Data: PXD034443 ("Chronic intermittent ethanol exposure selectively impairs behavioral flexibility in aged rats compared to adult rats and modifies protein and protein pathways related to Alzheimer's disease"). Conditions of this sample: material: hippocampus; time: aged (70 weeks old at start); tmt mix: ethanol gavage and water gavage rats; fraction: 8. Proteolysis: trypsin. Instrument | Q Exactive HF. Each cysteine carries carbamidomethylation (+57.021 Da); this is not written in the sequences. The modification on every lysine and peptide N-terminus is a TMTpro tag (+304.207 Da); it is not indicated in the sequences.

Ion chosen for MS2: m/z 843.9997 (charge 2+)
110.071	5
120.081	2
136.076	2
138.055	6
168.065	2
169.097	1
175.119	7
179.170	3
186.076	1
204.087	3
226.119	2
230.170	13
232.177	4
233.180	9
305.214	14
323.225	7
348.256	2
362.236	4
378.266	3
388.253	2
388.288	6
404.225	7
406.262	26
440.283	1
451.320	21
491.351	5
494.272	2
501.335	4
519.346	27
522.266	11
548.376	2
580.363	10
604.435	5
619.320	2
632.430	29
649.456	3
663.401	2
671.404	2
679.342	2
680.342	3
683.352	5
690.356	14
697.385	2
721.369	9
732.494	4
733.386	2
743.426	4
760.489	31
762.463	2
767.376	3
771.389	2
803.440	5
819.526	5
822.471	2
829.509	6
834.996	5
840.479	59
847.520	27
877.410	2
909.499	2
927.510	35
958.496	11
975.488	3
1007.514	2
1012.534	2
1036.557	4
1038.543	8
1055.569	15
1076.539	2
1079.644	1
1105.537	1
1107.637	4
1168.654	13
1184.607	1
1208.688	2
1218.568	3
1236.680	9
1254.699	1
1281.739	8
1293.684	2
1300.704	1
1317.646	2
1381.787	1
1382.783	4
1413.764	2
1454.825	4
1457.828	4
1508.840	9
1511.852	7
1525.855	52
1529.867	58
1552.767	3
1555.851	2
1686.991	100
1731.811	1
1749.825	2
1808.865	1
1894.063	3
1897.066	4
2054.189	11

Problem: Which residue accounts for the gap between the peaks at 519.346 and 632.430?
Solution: That is a gap of 113.084, so it matches leucine or isoleucine (L/I) (residue mass 113.084).

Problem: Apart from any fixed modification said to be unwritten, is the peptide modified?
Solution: No, none to report.

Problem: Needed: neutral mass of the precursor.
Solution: Neutral mass: 1685.985 Da; formula: (m/z − 1.00728) × 2.

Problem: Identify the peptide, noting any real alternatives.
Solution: TIIQSPYEK, probability 0.99

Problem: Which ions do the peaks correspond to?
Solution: imm. Y at 136.076, cleaved tag at 305.214, a1 at 378.266, b1 at 406.262, y1 at 451.320, a2 at 491.351, b2-H2O at 501.335, b2 at 519.346, y2 at 580.363, a3 at 604.435, b3 at 632.430, a4 at 732.494, y3 at 743.426, b4 at 760.489, a5 at 819.526, y4-H2O at 822.471, b5-H2O at 829.509, prec-H2O++ at 834.996, y4 at 840.479, b5 at 847.520, y5-H2O at 909.499, y5 at 927.510, y6-NH3 at 1038.543, y6 at 1055.569, a7 at 1079.644, b7 at 1107.637, y7 at 1168.654, a8 at 1208.688, b8 at 1236.680, y8 at 1281.739, prec at 1686.991

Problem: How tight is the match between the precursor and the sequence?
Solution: The error is 0.0 ppm relative to the theoretical m/z of 843.9997.

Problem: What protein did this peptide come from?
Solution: Beta-1-syntrophin (Sntb1, A6HRH8), residues 478 to 486.

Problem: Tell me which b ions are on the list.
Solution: b1, b2, b3, b4, b5, b7 and b8.

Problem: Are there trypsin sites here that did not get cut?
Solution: There are none.